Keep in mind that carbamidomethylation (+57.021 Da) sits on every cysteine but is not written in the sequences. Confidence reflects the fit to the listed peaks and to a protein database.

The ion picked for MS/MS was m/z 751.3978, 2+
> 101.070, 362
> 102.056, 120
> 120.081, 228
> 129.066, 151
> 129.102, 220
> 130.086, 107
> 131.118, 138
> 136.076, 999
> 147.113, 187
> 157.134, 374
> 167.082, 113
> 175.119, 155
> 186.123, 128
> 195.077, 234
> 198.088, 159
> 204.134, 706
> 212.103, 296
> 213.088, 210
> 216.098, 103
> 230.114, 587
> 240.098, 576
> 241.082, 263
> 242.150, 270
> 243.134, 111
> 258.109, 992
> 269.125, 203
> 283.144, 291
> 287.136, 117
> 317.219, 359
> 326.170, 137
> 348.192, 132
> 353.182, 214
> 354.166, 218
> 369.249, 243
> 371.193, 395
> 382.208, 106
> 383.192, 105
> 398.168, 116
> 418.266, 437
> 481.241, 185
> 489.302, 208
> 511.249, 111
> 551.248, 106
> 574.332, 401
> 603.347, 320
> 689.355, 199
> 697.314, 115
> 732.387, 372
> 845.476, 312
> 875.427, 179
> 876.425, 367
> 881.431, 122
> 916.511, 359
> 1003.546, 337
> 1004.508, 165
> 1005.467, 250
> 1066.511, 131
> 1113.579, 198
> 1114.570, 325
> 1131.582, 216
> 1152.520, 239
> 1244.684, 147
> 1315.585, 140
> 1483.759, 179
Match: QEIQSALENATLGK
Confidence: high
Other possibilities: none found
Molecular formula: C63H108N18O24 | Monoisotopic mass: 1500.7784 Da | Error: +1.8 ppm | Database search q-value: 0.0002 | Source protein: (Fe-S)-binding protein (TPE_1245, S5ZU81) | Precursor neutral mass: 1500.781 Da
Marked peaks:
101.070,a1
102.056,imm. E
129.102,y1-18
130.086,y1-17
147.113,y1
186.123,y2-18
198.088,internal-QS-18
204.134,y2
216.098,internal-QS
230.114,a2
240.098,b2-18
241.082,b2-17
242.150,internal-IQ
243.134,internal-EI
258.109,b2
269.125,internal-QSA-18
287.136,internal-QSA
317.219,y3
353.182,b3-18
354.166,b3-17
371.193,b3
418.266,y4
481.241,b4-18
489.302,y5
603.347,y6
732.387,y7
845.476,y8
881.431,b8-18
916.511,y9
1003.546,y10
1066.511,b10-18
1114.570,y11-17
1244.684,y12

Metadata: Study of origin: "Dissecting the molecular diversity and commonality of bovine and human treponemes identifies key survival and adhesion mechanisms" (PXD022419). Recorded for this sample: organism: Treponema pedis; material: cell pellet. Enzyme used for proteolysis: trypsin. The mass spectrometer was Q Exactive.